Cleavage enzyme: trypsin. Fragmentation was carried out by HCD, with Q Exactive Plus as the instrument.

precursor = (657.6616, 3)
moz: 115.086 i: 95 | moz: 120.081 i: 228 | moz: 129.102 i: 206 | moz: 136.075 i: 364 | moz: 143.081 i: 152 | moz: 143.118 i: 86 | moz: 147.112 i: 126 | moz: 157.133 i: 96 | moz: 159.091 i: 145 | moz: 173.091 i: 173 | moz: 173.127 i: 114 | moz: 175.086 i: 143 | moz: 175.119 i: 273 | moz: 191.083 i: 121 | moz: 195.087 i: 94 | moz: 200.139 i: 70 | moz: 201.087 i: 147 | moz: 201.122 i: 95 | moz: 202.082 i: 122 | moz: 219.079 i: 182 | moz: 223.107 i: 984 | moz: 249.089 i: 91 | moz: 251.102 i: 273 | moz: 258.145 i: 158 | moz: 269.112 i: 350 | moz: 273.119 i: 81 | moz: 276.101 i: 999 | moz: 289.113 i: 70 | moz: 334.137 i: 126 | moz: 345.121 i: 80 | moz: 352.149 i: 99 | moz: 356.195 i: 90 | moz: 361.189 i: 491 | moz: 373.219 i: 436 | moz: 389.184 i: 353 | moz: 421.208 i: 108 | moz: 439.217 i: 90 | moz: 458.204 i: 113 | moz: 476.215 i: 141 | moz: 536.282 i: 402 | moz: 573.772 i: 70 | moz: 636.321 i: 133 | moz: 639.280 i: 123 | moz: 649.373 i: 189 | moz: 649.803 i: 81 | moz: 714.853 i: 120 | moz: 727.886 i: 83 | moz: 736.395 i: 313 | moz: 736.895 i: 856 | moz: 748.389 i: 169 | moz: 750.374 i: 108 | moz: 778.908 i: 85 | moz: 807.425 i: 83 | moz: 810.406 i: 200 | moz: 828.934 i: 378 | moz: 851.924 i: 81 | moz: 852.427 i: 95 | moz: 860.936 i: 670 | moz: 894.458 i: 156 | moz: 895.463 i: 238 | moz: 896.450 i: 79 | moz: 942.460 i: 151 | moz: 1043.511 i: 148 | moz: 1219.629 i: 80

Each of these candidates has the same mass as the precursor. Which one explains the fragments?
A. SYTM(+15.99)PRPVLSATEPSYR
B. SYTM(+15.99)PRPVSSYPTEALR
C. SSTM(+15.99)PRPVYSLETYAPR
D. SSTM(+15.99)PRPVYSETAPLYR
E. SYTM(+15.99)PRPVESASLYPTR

SYTM(+15.99)PRPVESASLYPTR, candidate E.

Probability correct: 0.99
Peak assignments: a2+ = 223.107, y13++ = 736.895, y15++ = 860.936, y3+ = 373.219, y4+ = 536.282, y15-CH4SO++ = 828.934, immonium Y = 136.075, y6+ = 736.395, y1+ = 175.119, b2+ = 251.102, y14++ = 810.406, y8+ = 894.458, y16++ = 942.460, precursor-CH4SO+++ = 636.321, b3-H2O+ = 334.137, int(SL-CO) = 173.127, b3+ = 352.149, y15-NH3++ = 852.427, int(SL) = 201.122, int(TM(+15.99)) = 249.089, y3-NH3+ = 356.195, y13-H2O++ = 727.886, y7+ = 807.425, y15-H2O++ = 851.924, y11+ = 1219.629